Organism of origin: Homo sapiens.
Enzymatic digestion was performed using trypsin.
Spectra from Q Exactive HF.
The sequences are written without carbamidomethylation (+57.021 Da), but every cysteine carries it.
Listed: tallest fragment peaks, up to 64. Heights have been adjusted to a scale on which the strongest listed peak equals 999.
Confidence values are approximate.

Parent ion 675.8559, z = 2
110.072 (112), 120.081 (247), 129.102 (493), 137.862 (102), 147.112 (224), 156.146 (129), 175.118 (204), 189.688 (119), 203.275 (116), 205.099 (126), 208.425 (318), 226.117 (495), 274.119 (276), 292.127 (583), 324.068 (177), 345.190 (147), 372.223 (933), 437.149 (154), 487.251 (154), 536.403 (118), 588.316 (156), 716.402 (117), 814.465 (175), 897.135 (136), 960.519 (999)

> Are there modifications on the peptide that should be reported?
No, there is none to report.

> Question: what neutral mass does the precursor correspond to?
With 1.00728 as the proton mass, (m/z − 1.00728) × 2 = 1349.697 Da.

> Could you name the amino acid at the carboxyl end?
That is lysine (K).

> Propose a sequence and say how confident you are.
FGSVPFTKNPEK (secure)

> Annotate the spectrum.
120.081 (immonium F); 129.102 (y1-H2O); 147.112 (y1); 205.099 (b2); 274.119 (b3-H2O); 292.127 (b3); 487.251 (y4); 588.316 (int PFTKN); 716.402 (y6); 960.519 (y8)